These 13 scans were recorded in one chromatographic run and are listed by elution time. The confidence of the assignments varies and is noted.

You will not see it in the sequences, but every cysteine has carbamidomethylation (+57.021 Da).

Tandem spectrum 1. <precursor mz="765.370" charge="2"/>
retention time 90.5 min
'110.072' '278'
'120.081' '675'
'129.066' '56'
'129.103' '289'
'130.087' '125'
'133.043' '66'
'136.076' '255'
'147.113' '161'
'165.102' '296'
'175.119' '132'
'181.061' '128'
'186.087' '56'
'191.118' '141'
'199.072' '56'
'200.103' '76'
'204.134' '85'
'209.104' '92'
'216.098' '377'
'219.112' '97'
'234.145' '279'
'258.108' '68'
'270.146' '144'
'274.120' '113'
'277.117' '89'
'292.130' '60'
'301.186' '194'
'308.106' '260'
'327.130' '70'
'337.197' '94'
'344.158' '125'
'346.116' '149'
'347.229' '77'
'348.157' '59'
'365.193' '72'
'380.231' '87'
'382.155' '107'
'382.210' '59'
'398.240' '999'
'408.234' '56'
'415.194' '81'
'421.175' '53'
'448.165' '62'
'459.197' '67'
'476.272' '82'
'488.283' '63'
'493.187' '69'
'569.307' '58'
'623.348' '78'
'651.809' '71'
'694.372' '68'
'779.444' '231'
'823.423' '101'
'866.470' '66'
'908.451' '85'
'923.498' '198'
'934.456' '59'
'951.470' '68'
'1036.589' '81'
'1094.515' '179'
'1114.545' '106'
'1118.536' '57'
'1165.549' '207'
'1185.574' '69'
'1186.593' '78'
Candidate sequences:
1. FCGQLGSPLGNPPGK as its M+1 isotope, 0.65
2. FCGQ[+0.9840]LGSPLGNPPGK, 0.25
The extra dalton could be deamidation or an isotope peak.
What each peak is under the best match: y1 at 147.113; y2 at 204.134; y3 at 301.186; y4 at 398.240; y6 at 569.307; y8 at 779.444; y9 at 866.470; y10 at 923.498; y11 at 1036.589; b2 at 308.106; b4 at 493.187; y1-H2O at 129.103; y1-NH3 at 130.087; y4-H2O at 380.231; int. CGQ at 346.116; int. PLGN at 382.210; immonium F at 120.081; immonium C(cam) at 133.043

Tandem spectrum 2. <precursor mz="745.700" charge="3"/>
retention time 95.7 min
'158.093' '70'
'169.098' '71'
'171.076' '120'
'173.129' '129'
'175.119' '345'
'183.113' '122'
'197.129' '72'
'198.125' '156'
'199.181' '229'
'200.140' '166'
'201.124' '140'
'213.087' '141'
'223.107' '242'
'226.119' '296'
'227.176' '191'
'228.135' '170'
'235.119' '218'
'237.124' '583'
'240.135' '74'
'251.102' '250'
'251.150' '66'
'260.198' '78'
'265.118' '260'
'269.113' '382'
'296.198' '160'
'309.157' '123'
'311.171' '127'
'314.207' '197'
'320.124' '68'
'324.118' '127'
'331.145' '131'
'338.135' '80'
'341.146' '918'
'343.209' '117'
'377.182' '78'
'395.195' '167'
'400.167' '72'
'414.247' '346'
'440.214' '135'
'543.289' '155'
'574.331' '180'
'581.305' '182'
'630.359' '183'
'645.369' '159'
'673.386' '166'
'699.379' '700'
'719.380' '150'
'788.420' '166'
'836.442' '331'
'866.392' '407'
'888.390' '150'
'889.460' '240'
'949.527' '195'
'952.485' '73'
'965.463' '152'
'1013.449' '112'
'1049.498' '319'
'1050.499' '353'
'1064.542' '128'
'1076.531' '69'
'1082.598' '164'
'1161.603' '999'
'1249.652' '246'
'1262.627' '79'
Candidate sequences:
1. LGCSLNQN[+0.9840]SVPDIHGVEAPAR, 0.45
2. LGCSLN[+0.9840]QNSVPDIHGVEAPAR, 0.30
3. LGCSLNQNSVPDIHGVEAPAR as its M+1 isotope, 0.15
4. LGCSLNQ[+0.9840]NSVPDIHGVEAPAR, 0.10
What each peak is under the best match: y1 at 175.119; y3 at 343.209; y4 at 414.247; y5 at 543.289; y7 at 699.379; y8 at 836.442; y9 at 949.527; y10 at 1064.542; y11 at 1161.603; y11^2 at 581.305; b3 at 331.145; b8 at 888.390; y1-NH3 at 158.093; b4-H2O at 400.167; int. APA at 240.135

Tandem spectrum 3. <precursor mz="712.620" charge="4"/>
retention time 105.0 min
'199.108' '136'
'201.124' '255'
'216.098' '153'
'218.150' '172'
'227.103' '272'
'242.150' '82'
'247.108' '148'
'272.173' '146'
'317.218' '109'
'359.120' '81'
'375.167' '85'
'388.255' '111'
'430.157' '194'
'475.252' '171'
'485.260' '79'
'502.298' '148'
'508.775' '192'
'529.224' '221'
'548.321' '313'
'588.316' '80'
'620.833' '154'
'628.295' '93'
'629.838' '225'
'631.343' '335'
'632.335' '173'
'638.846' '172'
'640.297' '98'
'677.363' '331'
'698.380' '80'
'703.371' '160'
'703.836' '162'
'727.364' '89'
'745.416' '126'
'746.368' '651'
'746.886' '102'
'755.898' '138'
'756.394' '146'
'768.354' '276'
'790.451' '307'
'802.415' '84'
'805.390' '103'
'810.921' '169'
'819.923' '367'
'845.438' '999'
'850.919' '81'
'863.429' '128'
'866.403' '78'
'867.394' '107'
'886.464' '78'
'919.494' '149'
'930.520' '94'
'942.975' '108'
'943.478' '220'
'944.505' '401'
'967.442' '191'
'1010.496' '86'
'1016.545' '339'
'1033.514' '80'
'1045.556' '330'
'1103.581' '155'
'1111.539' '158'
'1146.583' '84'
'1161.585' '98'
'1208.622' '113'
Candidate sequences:
1. GKPIHHFLGTSTFSQYTVVDENAVAK as its M+1 isotope, 0.90
What each peak is: y2 at 218.150; y3 at 317.218; y4 at 388.255; y5 at 502.298; y6 at 631.343; y7 at 746.368; y8 at 845.438; y9 at 944.505; y10 at 1045.556; y11 at 1208.622; b8 at 930.520; b11^2 at 588.316; b12^2 at 638.846; b13^3 at 475.252; b14^2 at 755.898; b15^2 at 819.923; y2-NH3 at 201.124; y13-NH3^2 at 703.836; b12-H2O^2 at 629.838; b13-H2O^2 at 703.371; b14-H2O^2 at 746.886; b15-H2O^2 at 810.921; b17-H2O^2 at 942.975; b17-NH3^2 at 943.478; int. SQ at 216.098; int. AVA at 242.150; int. DEN at 359.120; int. DENA at 430.157; int. PIHH at 485.260; int. PIHHF at 632.335; int. PIHHFL at 745.416; b14^2 isotope at 756.394

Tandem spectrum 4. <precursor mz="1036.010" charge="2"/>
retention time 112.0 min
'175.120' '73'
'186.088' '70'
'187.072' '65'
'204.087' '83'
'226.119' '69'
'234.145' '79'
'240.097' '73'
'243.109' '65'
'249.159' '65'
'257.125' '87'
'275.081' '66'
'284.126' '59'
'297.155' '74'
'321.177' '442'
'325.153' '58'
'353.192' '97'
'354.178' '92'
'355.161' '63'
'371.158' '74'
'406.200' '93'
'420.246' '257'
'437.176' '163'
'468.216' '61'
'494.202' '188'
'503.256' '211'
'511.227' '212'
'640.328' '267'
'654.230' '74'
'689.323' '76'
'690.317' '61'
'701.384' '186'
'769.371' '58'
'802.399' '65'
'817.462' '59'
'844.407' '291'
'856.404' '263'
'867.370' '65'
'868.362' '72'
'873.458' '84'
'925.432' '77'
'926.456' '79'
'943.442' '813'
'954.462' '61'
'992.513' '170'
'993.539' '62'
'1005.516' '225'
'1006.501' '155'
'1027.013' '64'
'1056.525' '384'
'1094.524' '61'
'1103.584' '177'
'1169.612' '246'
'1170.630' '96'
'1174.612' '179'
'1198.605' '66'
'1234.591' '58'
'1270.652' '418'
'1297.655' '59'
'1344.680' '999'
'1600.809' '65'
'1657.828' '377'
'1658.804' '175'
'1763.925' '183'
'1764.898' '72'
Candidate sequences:
1. QGAR[+0.9840]GGCITLISSEGYVSSK, 0.98
What each peak is: y2 at 234.145; y3 at 321.177; y4 at 420.246; y6 at 640.328; y7 at 769.371; y8 at 856.404; y9 at 943.442; y10 at 1056.525; y11 at 1169.612; y12 at 1270.652; y15 at 1600.809; y16 at 1657.828; b2 at 186.088; b3 at 257.125; y9-H2O at 925.432; b3-NH3 at 240.097; b6-NH3 at 511.227; b12-NH3 at 1198.605; p-H2O^2 at 1027.013; int. EG at 187.072; int. GGC at 275.081

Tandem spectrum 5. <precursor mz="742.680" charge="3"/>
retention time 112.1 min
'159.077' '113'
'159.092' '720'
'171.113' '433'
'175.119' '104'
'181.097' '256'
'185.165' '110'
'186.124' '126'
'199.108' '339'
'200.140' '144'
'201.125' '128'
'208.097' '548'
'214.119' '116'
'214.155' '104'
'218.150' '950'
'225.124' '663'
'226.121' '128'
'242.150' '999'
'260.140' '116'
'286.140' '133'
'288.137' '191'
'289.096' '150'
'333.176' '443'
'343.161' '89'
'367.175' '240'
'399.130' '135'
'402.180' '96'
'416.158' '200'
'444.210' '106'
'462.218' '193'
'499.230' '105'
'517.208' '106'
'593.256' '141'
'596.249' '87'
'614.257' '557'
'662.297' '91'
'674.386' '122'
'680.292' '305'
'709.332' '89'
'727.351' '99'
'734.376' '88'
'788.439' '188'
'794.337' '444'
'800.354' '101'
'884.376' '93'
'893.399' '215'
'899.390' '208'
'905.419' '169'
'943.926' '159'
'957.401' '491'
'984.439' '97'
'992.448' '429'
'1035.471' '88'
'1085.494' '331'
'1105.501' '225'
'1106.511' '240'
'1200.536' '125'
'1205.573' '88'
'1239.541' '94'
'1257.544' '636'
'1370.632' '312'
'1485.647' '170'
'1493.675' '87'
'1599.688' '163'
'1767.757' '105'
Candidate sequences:
1. LQPTWNDLGDKYNSMEDAK as its M+1 isotope, 0.90
What each peak is: y2 at 218.150; y3 at 333.176; y4 at 462.218; y5 at 593.256; y6 at 680.292; y7 at 794.337; y8 at 957.401; y9 at 1085.494; y10 at 1200.536; y11 at 1257.544; y12 at 1370.632; y13 at 1485.647; y14 at 1599.688; y14^2 at 800.354; y15^2 at 893.399; y16^2 at 943.926; y17^2 at 992.448; b2 at 242.150; y2-H2O at 200.140; y2-NH3 at 201.125; y4-H2O at 444.210; y11-H2O at 1239.541; y15-H2O at 1767.757; y15-H2O^2 at 884.376; b2-NH3 at 225.124; a2 at 214.155; int. LG at 171.113; int. PT-H2O at 181.097; int. PT at 199.108; int. TW-CO at 260.140; int. DLG at 286.140; int. TW at 288.137; int. NDL at 343.161; int. TWN at 402.180; int. WND at 416.158; int. PTWN at 499.230; int. TWND at 517.208; int. PTWND at 614.257; immonium W at 159.092

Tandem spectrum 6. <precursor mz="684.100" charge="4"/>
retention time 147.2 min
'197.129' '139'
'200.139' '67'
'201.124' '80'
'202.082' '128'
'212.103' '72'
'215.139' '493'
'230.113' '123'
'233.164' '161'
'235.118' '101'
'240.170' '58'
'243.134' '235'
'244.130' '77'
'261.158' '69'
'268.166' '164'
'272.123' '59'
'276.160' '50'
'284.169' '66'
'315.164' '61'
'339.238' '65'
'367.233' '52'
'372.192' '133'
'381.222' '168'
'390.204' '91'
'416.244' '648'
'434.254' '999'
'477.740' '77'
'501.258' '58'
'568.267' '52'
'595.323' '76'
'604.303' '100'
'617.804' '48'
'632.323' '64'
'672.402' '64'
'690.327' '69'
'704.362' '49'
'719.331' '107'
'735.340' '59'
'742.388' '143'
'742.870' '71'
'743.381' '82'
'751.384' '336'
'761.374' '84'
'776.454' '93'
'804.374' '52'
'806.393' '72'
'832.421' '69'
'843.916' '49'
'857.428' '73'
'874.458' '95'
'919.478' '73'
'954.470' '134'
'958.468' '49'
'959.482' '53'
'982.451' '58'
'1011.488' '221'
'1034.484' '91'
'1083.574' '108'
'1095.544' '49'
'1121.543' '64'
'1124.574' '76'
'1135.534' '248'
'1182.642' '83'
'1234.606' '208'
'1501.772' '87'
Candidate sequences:
1. EIFISNITQANPGIVTCLENHPHK as its M+1 isotope, 0.65
2. EIFISN[+0.9840]ITQANPGIVTCLENHPHK, 0.20
What each peak is under the best match: y2 at 284.169; y3 at 381.222; y5 at 632.323; y6 at 761.374; y7 at 874.458; y8 at 1034.484; y9 at 1135.534; y9^2 at 568.267; y10 at 1234.606; y10^2 at 617.804; y13 at 1501.772; y13^2 at 751.384; y13^3 at 501.258; y15^2 at 843.916; y17^2 at 958.468; b2 at 243.134; b3 at 390.204; b6 at 704.362; y7-NH3 at 857.428; y13-H2O^2 at 742.388; y13-NH3^2 at 742.870; b3-H2O at 372.192; a2 at 215.139; int. PGI at 268.166; int. ISN at 315.164; int. PGIV at 367.233

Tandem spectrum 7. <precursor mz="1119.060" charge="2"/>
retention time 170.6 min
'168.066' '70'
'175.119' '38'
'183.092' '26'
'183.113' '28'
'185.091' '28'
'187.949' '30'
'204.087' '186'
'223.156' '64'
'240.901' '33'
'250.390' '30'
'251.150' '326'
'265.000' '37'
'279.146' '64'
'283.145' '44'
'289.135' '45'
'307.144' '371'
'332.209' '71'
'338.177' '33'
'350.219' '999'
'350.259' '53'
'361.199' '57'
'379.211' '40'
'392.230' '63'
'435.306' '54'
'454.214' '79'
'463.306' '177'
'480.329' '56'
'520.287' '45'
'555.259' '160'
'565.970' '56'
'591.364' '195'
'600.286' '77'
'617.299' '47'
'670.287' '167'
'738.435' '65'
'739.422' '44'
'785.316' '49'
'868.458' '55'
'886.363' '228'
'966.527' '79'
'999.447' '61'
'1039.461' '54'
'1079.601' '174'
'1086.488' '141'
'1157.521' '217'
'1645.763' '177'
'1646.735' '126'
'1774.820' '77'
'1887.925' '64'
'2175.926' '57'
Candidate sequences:
1. VIHLQFNNIASITDDTFCK as its M+1 isotope, 0.90
What each peak is: y2 at 307.144; y3 at 454.214; y4 at 555.259; y5 at 670.287; y6 at 785.316; y7 at 886.363; y8 at 999.447; y9 at 1086.488; y10 at 1157.521; y14 at 1645.763; b3 at 350.219; b4 at 463.306; b5 at 591.364; b6 at 738.435; b8 at 966.527; b9 at 1079.601; y2-H2O at 289.135; b3-H2O at 332.209; a4 at 435.306; int. IH-CO at 223.156; int. IH at 251.150; int. HLQ at 379.211

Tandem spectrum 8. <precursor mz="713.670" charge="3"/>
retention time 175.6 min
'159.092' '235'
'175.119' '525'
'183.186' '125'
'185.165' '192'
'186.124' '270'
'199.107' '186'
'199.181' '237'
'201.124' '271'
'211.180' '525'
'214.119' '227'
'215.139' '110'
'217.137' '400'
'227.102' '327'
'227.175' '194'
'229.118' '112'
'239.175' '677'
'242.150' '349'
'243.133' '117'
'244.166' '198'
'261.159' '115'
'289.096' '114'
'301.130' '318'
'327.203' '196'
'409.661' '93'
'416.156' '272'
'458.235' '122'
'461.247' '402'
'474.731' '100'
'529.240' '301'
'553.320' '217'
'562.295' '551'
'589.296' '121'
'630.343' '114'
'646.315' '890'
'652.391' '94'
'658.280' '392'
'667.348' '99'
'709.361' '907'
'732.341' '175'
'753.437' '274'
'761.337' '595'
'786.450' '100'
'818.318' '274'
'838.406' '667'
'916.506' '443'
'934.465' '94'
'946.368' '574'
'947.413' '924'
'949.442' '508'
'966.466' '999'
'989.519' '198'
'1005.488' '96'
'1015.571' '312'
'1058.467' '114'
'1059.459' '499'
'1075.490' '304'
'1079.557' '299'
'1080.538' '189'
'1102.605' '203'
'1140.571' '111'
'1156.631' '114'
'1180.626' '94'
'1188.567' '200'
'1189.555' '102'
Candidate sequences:
1. YHDLECQLIQEFTSAQR as its M+1 isotope, 0.90
What each peak is: y1 at 175.119; y4 at 461.247; y5 at 562.295; y6 at 709.361; y7 at 838.406; y8 at 966.466; y9 at 1079.557; b2 at 301.130; b3 at 416.156; b4 at 529.240; b5 at 658.280; b6 at 818.318; b6^2 at 409.661; b7 at 946.368; b8 at 1059.459; y8-NH3 at 949.442; y8-H2O^2 at 474.731; int. LI-CO at 199.181; int. DL-CO at 201.124; int. LE-CO at 215.139; int. LI at 227.175; int. DL at 229.118; int. QL at 242.150; int. LE at 243.133; int. CQ at 289.096

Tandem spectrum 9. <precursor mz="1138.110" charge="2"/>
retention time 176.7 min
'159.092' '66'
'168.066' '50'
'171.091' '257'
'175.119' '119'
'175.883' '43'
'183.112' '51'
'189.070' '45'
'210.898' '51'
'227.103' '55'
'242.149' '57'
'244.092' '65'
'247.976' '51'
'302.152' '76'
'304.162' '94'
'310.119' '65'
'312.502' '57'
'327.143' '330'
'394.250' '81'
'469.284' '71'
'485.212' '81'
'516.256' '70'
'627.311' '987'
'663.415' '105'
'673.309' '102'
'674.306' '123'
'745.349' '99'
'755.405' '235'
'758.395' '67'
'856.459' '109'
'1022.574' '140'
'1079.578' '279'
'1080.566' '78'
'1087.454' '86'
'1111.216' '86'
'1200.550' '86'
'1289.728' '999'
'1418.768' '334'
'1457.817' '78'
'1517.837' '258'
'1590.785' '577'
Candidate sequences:
1. MGLVDQLVEPLGPGLKPPEER as its M+1 isotope, 0.90
What each peak is: y1 at 175.119; y2 at 304.162; y5 at 627.311; y6 at 755.405; y9 at 1022.574; y10 at 1079.578; y12 at 1289.728; y13 at 1418.768; y14 at 1517.837; b2 at 189.070; b3 at 302.152; b5 at 516.256; b8 at 856.459; int. EP at 227.103; int. QL at 242.149; int. DQ at 244.092

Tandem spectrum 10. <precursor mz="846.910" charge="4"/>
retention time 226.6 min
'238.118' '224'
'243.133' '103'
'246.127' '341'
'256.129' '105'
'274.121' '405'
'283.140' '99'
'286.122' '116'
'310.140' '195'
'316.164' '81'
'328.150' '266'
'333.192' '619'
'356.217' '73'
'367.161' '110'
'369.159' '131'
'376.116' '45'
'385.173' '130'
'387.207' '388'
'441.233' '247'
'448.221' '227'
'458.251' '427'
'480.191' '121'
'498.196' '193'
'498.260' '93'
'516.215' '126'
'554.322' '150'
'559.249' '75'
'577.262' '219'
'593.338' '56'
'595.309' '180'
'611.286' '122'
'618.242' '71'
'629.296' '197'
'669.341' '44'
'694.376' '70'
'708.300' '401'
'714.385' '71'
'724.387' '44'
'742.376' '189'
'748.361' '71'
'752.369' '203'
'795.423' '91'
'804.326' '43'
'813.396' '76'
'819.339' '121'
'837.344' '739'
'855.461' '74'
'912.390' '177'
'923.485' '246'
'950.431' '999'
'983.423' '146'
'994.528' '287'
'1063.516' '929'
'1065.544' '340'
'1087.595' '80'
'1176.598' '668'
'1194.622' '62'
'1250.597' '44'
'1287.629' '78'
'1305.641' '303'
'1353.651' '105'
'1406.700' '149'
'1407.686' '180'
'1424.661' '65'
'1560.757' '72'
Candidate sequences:
1. CLLPGQSGPLCDALATYAAACQAAGATVHPWR as its M+1 isotope, 0.90
What each peak is: y3 at 458.251; y4 at 595.309; y5 at 694.376; y6 at 795.423; y8 at 923.485; y9 at 994.528; y10 at 1065.544; y12 at 1353.651; y13 at 1424.661; y14^2 at 748.361; b2 at 274.121; b3 at 387.207; b6 at 669.341; b8 at 813.396; y3-NH3 at 441.233; y11-NH3 at 1176.598; y13-H2O at 1406.700; y13-NH3 at 1407.686; y25-H2O^2 at 1305.641; a2 at 246.127; int. PGQ at 283.140

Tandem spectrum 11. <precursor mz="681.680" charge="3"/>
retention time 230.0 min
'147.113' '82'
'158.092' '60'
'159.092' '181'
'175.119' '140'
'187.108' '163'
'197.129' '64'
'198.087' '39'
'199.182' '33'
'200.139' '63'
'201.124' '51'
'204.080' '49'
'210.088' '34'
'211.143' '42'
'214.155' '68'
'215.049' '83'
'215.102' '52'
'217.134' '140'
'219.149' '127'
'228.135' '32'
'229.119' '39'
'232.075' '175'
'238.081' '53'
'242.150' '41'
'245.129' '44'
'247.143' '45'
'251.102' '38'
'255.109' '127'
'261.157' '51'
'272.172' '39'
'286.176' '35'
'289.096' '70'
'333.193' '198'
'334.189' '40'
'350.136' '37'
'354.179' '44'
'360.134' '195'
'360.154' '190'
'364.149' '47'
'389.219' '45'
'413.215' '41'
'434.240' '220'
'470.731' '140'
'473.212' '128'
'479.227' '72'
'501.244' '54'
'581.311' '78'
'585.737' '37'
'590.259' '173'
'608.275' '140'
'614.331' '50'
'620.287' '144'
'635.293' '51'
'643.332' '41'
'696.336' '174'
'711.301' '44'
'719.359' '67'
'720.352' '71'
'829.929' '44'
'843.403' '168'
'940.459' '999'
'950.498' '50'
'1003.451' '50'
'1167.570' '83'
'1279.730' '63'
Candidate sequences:
1. ACQIFVRNLPFDFTWK as its M+1 isotope, 0.55
2. ACQIFVRN[+0.9840]LPFDFTWK, 0.25
3. ACQIFVR[+0.9840]NLPFDFTWK, 0.10
What each peak is under the best match: y1 at 147.113; y2 at 333.193; y3 at 434.240; y4 at 581.311; y5 at 696.336; y6 at 843.403; y7 at 940.459; y7^2 at 470.731; b2 at 232.075; b3 at 360.134; b5 at 620.287; b6 at 719.359; a2 at 204.080; int. NL-CO at 200.139; int. LP at 211.143; int. QI-CO at 214.155; int. PF-CO at 217.134; int. FV-CO at 219.149; int. NL at 228.135; int. QI at 242.150; int. PF at 245.129; int. FV at 247.143; int. CQ at 289.096; int. PFD at 360.154; int. DFT at 364.149; int. QIF at 389.219; int. PFDFT at 608.275; immonium W at 159.092

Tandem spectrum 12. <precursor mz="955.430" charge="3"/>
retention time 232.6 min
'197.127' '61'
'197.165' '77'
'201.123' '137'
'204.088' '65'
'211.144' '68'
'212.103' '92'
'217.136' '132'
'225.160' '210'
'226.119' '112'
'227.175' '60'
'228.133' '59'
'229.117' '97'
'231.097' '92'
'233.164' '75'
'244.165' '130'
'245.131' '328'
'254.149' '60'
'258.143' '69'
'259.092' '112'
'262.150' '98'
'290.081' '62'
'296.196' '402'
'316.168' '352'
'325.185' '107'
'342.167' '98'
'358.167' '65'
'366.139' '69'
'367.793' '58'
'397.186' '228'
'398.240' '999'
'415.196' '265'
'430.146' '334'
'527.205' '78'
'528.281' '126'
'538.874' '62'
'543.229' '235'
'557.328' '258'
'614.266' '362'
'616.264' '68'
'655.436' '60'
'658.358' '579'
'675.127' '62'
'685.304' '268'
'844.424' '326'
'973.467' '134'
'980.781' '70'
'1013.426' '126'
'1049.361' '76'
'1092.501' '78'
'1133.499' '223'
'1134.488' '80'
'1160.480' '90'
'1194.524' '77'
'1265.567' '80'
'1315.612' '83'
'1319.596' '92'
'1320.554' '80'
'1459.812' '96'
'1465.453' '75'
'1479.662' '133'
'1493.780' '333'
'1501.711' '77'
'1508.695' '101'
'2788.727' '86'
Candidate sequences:
1. EVWLLETPQ[+0.9840]ADDFWCEGEPYPGPK, 0.70
2. EVWLLETPQADDFWCEGEPYPGPK as its M+1 isotope, 0.15
The extra dalton could be deamidation or an isotope peak.
What each peak is under the best match: y2 at 244.165; y4 at 398.240; y6 at 658.358; y8 at 844.424; y9 at 973.467; y10 at 1133.499; y11 at 1319.596; b2 at 229.117; b3 at 415.196; b4 at 528.281; y20-NH3^2 at 1160.480; b3-H2O at 397.186; a2 at 201.123

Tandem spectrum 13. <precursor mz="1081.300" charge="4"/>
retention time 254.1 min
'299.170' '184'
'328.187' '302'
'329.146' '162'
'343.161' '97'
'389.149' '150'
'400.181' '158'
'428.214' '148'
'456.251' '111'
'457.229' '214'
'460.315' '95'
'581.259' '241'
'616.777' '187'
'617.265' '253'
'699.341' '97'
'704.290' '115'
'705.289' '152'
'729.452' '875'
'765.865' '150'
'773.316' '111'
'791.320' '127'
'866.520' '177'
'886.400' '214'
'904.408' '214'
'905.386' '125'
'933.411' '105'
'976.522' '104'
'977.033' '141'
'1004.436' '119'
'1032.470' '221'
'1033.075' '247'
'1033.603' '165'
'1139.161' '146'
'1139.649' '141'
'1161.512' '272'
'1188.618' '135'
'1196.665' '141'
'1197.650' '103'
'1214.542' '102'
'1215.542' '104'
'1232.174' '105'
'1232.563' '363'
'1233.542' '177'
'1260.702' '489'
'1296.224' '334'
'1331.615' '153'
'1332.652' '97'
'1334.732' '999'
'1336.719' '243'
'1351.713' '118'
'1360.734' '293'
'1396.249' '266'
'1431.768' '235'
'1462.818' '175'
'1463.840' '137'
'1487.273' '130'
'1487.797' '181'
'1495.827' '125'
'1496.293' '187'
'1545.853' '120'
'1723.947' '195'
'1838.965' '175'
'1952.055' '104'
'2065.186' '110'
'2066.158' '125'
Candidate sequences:
1. VEVECSSLQEAVQAAEAGADLVLLDNFKPEELHPTATVLK as its M+1 isotope, 0.45
2. VEVECSSLQEAVQ[+0.9840]AAEAGADLVLLDNFKPEELHPTATVLK, 0.45
The extra dalton could be deamidation or an isotope peak.
What each peak is under the best match: y4 at 460.315; y7 at 729.452; y8 at 866.520; y12 at 1334.732; y13 at 1462.818; y15 at 1723.947; y16 at 1838.965; y17 at 1952.055; y17^2 at 976.522; y18^2 at 1033.075; y20^2 at 1139.161; y21^2 at 1196.665; y22^2 at 1232.174; y23^2 at 1260.702; y24^2 at 1296.224; y25^2 at 1360.734; y26^2 at 1396.249; y27^2 at 1431.768; b3 at 328.187; b4 at 457.229; b5 at 617.265; b6 at 704.290; b7 at 791.320; b8 at 904.408; b9 at 1032.470; b10 at 1161.512; b11 at 1232.563; b12 at 1331.615; y25-H2O^2 at 1351.713; y28-NH3^2 at 1487.273; b7-H2O at 773.316; b8-H2O at 886.400; b11-H2O at 1214.542; int. AVQ at 299.170; int. QEA at 329.146; int. LDN at 343.161; int. VEC at 389.149; int. QAAE at 400.181; int. QEAV at 428.214; b6 isotope at 705.289; b11-H2O isotope at 1215.542

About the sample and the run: The sample was sourced from Homo sapiens. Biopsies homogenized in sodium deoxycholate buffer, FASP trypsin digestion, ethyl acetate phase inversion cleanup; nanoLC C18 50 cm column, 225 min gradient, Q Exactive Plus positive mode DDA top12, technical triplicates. Recorded for this sample: material: colon mucosa biopsy (sigmoid); clinical group: healthy control; method: nanoLC C18, Q Exactive Plus, positive DDA, label-free. Protein cleavage by trypsin. Precursors were fragmented using HCD.